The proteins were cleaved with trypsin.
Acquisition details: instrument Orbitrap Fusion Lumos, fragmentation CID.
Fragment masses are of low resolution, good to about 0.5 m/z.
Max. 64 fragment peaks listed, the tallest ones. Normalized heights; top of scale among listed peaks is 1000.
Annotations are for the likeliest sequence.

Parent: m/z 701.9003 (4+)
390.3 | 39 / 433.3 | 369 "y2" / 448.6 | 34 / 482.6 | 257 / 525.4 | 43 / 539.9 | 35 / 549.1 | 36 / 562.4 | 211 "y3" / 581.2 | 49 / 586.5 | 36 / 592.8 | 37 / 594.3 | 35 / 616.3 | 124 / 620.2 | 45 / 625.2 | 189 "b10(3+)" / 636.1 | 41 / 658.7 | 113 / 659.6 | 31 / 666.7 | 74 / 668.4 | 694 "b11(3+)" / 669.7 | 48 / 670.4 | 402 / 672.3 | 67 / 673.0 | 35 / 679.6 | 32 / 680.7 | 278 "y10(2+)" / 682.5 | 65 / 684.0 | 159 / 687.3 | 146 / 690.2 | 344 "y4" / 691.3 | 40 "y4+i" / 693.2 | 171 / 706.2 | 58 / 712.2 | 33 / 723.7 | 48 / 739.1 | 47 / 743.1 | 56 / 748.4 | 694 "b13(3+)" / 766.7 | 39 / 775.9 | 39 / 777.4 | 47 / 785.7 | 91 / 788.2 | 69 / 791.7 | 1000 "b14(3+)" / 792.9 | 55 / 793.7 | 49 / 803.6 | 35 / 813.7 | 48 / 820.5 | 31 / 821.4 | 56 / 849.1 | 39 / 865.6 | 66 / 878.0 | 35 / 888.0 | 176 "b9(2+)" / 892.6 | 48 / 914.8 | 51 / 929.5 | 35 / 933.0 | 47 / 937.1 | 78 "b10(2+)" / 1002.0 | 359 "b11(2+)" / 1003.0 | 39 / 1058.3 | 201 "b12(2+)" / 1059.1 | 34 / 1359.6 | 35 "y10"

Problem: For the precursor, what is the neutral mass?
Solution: It is 2803.572 Da, since (m/z − 1.00728) × 4 gives that value.

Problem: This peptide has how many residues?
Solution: The peptide is 16 residues long.

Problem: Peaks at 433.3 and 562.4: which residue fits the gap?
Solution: A difference of 129.1 is observed; it matches glutamate (E), residue mass 129.0.

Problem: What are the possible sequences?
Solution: [TMT6plex]-QK[TMT6plex]EK[TMT6plex]EDAQEVELQEGK[TMT6plex]
Chance of being right: 99%

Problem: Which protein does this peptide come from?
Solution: A-kinase anchor protein 12 (AKAP12, Q02952), residues 1735 to 1750.